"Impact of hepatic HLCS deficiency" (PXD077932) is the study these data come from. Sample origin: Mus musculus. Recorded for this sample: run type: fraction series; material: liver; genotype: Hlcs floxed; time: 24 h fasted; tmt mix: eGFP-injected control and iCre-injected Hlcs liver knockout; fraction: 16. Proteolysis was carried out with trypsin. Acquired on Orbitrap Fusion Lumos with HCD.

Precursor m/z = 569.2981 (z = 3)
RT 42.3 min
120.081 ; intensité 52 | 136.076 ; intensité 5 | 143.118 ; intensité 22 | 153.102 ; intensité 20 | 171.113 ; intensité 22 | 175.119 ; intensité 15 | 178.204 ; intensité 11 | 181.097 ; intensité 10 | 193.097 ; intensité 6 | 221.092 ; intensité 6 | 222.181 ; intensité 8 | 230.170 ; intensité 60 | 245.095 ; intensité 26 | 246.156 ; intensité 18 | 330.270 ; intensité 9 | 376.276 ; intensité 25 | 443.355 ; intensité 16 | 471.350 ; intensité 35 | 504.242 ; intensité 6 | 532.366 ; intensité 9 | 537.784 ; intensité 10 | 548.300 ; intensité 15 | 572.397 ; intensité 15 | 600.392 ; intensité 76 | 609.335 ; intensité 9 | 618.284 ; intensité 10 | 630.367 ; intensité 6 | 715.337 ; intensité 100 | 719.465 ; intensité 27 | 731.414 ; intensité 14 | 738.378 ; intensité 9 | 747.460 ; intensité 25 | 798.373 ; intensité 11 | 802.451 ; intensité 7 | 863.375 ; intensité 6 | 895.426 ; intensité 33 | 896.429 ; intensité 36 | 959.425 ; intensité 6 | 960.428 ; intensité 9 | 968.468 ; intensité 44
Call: K[+229.1629]IEFPM[+15.9949]PNEEAR (confidence 0.95)
Calculated mass: 1704.8708 Da
Mass error: +1.0 ppm
Intensity explained: 68%
Backbone bonds with an ion: 8 of 11
Source protein: 26S proteasome regulatory subunit 6A (Psmc3, O88685)
Location: 354-365
Species: Mus musculus
Observed mass: 1704.872 Da
Residues whose order the peaks leave open: K1-I2, P5-M6
Identified fragments:
175.119 y1
246.156 y2
504.242 y4
618.284 y5
715.337 y6
959.425 y8
471.350 b2
600.392 b3
747.460 b4
798.373 y7-CH4SO
895.426 y8-CH4SO
330.270 a1
443.355 a2
572.397 a3
719.465 a4
245.095 int PM[+15.9949]
120.081 Imm-F
230.170 cleaved tag
896.429 y8-CH4SO iso1